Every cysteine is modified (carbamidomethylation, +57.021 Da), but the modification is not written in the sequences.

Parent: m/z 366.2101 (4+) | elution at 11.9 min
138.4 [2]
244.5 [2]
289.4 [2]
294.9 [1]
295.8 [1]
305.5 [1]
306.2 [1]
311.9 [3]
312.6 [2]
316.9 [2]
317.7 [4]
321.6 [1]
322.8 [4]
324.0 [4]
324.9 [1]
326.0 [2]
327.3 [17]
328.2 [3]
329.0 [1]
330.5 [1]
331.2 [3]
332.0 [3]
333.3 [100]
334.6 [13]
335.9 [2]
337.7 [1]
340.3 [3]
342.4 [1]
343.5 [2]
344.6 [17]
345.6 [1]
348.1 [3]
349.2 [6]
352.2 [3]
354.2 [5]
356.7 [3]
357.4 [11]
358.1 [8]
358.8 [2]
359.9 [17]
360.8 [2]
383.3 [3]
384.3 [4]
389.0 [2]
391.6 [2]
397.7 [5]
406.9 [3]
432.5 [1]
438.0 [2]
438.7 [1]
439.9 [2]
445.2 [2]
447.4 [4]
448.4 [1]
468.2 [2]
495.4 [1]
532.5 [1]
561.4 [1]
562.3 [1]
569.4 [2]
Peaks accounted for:
334.6 y(6)^2+
383.3 y(7)^2+ +P
384.3 b(3) +RVK
349.2 b(6)^2+ +SPE
397.7 b(7)^2+ +P
447.4 b(8)^2+ +V
Peptide call: RVKSPEPVTSHPK
Confidence: 98%
Other candidates: none found
Mods: none | Formula: C64H108N20O19 | Monoisotopic mass: 1460.8100 Da | Explained intensity: 11% | Protein's organism: Mus musculus | Measured neutral mass: 1460.811 Da | Residues whose order the peaks leave open: R1-K3, S4-E6, T9-K13

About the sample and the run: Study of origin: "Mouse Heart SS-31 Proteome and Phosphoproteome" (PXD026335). The sample derives from Mus musculus. The study asks how aging changes the heart proteome and phosphoproteome in mice, and whether the mitochondria-targeted peptide elamipretide (SS-31) reverses these changes. Hearts from young mice, old mice, and old mice treated with elamipretide for 8 weeks were analysed by label-free shotgun proteomics. Recorded for this sample: material: heart; extract: phosphopeptide enrichment (Fe-IMAC); method: LTQ Orbitrap Velos, CID ion trap MS/MS. Peptides were produced with trypsin as the protease. The fragmentation method was CID. Expect fragment mass errors of up to 0.5 m/z.